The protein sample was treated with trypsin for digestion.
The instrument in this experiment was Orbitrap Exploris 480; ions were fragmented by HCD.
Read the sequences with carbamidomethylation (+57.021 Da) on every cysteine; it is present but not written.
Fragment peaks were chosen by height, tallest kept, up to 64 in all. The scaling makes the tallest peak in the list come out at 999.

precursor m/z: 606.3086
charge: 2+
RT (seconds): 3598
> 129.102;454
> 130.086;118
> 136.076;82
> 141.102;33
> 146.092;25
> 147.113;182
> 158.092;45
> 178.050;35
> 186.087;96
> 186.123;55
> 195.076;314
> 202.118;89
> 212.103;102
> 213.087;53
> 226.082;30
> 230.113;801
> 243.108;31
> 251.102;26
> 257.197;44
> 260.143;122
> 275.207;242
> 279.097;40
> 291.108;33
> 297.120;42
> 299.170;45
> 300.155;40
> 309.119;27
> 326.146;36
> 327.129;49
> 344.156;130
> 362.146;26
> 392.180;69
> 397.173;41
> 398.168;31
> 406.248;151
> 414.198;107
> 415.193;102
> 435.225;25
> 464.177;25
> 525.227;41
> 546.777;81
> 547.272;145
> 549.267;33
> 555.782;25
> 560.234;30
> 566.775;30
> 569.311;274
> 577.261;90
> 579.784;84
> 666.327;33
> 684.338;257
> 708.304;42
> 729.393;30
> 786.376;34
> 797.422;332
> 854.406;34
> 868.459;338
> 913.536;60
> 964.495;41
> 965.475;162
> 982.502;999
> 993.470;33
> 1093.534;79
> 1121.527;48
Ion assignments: y1 (147.11) | y2 (275.21) | y3 (406.25) | y4 (569.31) | y5 (684.34) | y6 (797.42) | y7 (868.46) | y8 (982.50) | y9++ (555.78) | b2 (230.11) | b3 (344.16) | b4 (415.19) | y1-H2O (129.10) | y1-NH3 (130.09) | y2-H2O (257.20) | y5-H2O (666.33) | y8-H2O (964.50) | y8-NH3 (965.48) | y9-NH3 (1093.53) | y9-H2O++ (546.78) | y9-NH3++ (547.27) | b2-H2O (212.10) | b2-NH3 (213.09) | b3-H2O (326.15) | b3-NH3 (327.13) | b4-NH3 (398.17) | a2 (202.12) | int(NA-CO) (158.09) | int(NA) (186.09) | int(QN) (243.11) | int(DY-CO) (251.10) | int(MK) (260.14) | int(DY) (279.10) | int(NAL) (299.17) | int(ALD) (300.16) | int(LDY) (392.18) | int(NALD) (414.20) | Imm-Y (136.08)
Possible peptides:
  TQNALDYMKK | 99%
Modifications: none
Molecular formula: C52H86N14O17S
Theoretical neutral mass: 1210.6016 Da
Precursor error: +0.9 ppm
Observed mass: 1210.603 Da
Termini: one end was not made by the enzyme
Residues whose order the peaks leave open: none